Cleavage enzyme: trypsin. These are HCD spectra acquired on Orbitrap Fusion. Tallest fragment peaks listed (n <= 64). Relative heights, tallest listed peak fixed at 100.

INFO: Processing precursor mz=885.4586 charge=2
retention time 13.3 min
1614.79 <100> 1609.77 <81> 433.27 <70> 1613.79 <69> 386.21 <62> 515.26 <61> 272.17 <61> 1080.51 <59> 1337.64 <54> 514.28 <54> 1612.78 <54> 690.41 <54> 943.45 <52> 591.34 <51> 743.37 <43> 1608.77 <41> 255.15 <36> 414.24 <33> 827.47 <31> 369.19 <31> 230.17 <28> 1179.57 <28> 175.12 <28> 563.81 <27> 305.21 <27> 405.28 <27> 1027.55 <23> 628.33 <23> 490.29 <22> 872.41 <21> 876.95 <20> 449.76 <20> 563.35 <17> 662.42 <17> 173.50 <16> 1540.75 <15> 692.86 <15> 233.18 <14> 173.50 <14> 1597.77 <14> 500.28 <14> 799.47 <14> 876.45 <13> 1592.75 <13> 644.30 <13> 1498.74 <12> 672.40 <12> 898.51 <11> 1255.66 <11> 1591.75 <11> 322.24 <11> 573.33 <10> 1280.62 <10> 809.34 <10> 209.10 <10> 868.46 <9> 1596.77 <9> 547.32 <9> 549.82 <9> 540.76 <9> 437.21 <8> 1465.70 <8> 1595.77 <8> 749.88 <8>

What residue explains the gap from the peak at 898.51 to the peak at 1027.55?
Spacing 129.04 -> glutamate (E), residue mass 129.04.

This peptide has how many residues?
It has 13 residues.

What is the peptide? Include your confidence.
(tmtpro)-QGTVHAEVEENPR
How sure: 99%

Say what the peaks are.
y1: 175.12
y2: 272.17
y3: 386.21
y4: 515.26
y5: 644.30
y6: 743.37
y7: 872.41
y8: 943.45
y9: 1080.51
y9++: 540.76
y10: 1179.57
y11: 1280.62
y12: 1337.64
b1: 433.27
b2: 490.29
b3: 591.34
b4: 690.41
b5: 827.47
b6: 898.51
b6++: 449.76
b7: 1027.55
b7++: 514.28
b8++: 563.81
b9: 1255.66
b9++: 628.33
b10++: 692.86
b11: 1498.74
b11++: 749.88
y2-NH3: 255.15
y3-NH3: 369.19
b3-H2O: 573.33
b4-H2O: 672.40
a1: 405.28
a3: 563.35
a4: 662.42
a5: 799.47
precursor-H2O++: 876.45
precursor-NH3++: 876.95
HA internal: 209.10
VHAE internal: 437.21
cleaved tag: 305.21

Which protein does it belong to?
Mitochondrial import inner membrane translocase subunit Tim21 (Timm21, Q5U2X7), residues 204 to 216.

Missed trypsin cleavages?
Zero missed sites.

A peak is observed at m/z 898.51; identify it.
m/z 898.51 corresponds to b6, i.e. the first 6 residues (QGTVHA), charge 1+.